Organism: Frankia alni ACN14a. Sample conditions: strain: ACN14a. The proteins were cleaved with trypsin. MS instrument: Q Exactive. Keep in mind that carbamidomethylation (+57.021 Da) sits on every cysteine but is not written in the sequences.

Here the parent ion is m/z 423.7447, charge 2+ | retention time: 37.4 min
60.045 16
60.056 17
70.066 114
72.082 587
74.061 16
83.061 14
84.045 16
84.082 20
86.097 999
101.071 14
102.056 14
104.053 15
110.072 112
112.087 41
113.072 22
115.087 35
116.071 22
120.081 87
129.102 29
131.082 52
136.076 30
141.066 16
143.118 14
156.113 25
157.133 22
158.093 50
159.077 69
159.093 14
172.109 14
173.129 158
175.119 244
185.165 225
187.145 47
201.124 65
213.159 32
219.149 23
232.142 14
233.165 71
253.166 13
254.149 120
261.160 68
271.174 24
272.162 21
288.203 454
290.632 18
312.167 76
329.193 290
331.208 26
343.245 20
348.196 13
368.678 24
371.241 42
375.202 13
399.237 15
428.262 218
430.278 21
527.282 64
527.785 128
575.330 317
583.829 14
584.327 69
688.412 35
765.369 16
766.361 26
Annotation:
86.097 → immonium L/I
72.082 → immonium V
575.330 → y5
329.193 → y3
175.119 → y1
428.262 → y4
173.129 → int SL-CO
254.149 → b3-H2O
70.066 → immonium P
120.081 → immonium F
312.167 → y3-NH3
233.165 → int LF-CO
159.077 → b2
261.160 → int LF
201.124 → int SL
131.082 → a2
158.093 → y1-NH3
112.087 → immonium R-NH3
688.412 → y6
272.162 → b3
141.066 → b2-H2O
60.045 → immonium S
232.142 → y2
Match: ASLFVPGR
Chance of being right: 99%
Calculated mass: 845.4759 Da
Mass error: -1.3 ppm
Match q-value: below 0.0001
Source protein: UDP-N-acetylmuramoyl-L-alanyl-D-glutamate--2,6-diaminopimelate ligase (murE, Q0RNP6)
Observed mass: 845.475 Da
Order not fixed by the main ion series: A1-S2